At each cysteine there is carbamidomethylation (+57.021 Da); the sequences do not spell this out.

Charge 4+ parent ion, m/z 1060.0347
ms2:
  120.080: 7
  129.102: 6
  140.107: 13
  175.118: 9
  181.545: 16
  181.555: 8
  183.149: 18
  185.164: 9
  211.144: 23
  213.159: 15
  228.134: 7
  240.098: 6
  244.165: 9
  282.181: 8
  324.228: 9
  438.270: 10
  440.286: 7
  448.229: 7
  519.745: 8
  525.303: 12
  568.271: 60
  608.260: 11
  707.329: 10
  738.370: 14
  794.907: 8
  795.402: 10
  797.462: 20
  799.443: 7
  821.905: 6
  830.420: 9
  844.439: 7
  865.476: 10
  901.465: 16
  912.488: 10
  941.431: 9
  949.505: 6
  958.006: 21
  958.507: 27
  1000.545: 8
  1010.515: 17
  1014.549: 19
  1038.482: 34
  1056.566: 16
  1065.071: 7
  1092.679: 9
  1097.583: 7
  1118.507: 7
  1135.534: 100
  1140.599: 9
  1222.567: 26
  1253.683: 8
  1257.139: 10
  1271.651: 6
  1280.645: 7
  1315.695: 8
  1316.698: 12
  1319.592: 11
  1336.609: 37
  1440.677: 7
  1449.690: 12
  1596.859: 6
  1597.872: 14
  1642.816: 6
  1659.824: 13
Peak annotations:
ion	m/z
y1	175.12
y3	448.23
y4	608.26
y5	707.33
y7	941.43
y8	1038.48
y8^2	519.75
y9	1135.53
y9^2	568.27
y10	1222.57
y11	1336.61
y12	1449.69
y14	1659.82
y14^2	830.42
b2	213.16
b8	865.48
b13^2	738.37
b14^2	794.91
b15^2	844.44
b16^2	901.47
b17^2	958.01
b18^2	1014.55
b19^2	1065.07
y9-NH3	1118.51
y11-NH3	1319.59
y14-NH3	1642.82
y14-NH3^2	821.91
b19-NH3^2	1056.57
b23-H2O^2	1280.65
a2	185.16
PL-CO internal	183.15
PL internal	211.14
NI internal	228.13
PLL internal	324.23
PLLN internal	438.27
IVNL internal	440.29
PLLNS internal	525.30
Imm-F	120.08
b14^2 13C	795.40
b17^2 13C	958.51
Assignment: VLISN[+0.9840]HVTPFDHNIVNLLTTCSTPLLNSPPSFVCWSR, probability 85%
Formula: C190H294N50O56S2
Theoretical neutral mass: 4236.1136 Da
Error: -0.9 ppm
Explained intensity: 74%
Bonds covered: 20 of 36
Source protein: Lipid droplet-regulating VLDL assembly factor AUP1 (AUP1, Q9Y679)
Organism: Homo sapiens
Residues the ladder does not order: V1-L2, I3-T8, P9-N13, T20-T23, P24-L25, S31-F32, W35-S36

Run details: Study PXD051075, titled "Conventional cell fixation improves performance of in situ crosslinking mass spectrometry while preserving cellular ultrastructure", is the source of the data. Species listed for the study: Escherichia coli and Homo sapiens. The study tests whether pre-fixing cells with 4% formaldehyde, optionally followed by Triton X-100 permeabilization, preserves cell structure and improves in situ protein labeling and crosslinking for crosslinking mass spectrometry. These runs are monovalent NHS-ester labeling experiments in A549 lung carcinoma cells, comparing live cells with formaldehyde-fixed and fixed plus permeabilized cells, to measure the percent of the proteome labeled. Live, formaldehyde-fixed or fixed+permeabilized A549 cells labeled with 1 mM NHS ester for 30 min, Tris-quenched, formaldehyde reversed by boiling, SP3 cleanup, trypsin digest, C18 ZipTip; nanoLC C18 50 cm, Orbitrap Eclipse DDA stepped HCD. Sample conditions: strain: A549; material: cells; treatment: no fixation; dose: 1 mM labeling reagent; time: 30 min labeling; medium: Ham's F-12K with 10% FBS. For digestion, trypsin was used. Fragmentation by HCD; spectra measured on Orbitrap Eclipse.